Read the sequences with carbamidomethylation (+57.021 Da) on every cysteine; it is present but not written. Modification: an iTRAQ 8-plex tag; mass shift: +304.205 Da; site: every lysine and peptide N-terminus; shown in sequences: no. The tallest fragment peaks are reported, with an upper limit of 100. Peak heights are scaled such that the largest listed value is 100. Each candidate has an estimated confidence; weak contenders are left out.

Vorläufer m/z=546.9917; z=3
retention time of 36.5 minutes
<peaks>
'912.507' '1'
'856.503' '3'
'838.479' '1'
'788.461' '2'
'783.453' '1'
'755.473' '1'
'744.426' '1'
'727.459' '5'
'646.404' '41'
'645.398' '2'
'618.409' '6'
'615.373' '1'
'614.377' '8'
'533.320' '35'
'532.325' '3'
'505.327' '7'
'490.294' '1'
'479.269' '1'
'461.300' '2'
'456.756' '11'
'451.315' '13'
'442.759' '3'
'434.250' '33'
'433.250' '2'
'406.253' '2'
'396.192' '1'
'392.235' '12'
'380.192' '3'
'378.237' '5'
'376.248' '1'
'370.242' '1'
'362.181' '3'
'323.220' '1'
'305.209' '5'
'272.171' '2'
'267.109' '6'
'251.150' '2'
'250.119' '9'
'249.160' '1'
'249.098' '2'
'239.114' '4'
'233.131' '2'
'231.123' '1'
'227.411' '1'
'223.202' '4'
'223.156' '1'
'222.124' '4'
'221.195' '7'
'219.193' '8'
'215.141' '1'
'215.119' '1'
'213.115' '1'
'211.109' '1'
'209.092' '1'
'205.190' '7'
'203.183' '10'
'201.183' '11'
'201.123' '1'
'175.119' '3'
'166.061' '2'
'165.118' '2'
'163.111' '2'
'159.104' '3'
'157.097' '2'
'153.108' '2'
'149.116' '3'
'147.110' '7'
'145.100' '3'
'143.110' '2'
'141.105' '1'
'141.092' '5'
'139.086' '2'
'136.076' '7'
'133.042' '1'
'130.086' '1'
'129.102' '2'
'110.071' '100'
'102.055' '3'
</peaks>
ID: EVLHELYK - very strong, 99%
Modifications: only the fixed ones
Calculated monoisotopic mass: 1637.9602 Da
Precursor mass error: -4.2 ppm
Intensity explained: 68%
Backbone bonds with an ion: 7 of 7
Labelled peaks: 451.315 is y1; 614.377 is y2; 727.459 is y3; 856.503 is y4; 434.250 is b1; 533.320 is b2; 646.404 is b3; 783.453 is b4; 392.235 is b4²⁺; 912.507 is b5; 456.756 is b5²⁺; 406.253 is a1; 505.327 is a2; 618.409 is a3; 223.156 is int. LH-CO; 239.114 is int. HE-CO; 249.098 is int. HE-H2O; 251.150 is int. LH; 267.109 is int. HE; 362.181 is int. LHE-H2O; 380.192 is int. LHE; 102.055 is imm. E; 110.071 is imm. H; 136.076 is imm. Y; 305.209 is cleaved tag

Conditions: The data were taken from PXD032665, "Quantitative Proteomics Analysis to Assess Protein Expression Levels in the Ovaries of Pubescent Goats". The specimen is from Capra hircus. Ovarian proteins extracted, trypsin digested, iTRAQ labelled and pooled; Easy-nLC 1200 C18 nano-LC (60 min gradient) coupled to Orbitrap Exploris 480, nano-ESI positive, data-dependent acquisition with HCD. The sample: strain: Anhui white goat; material: ovary; itraq mix: prepubertal and pubertal ovaries. The protease here was trypsin.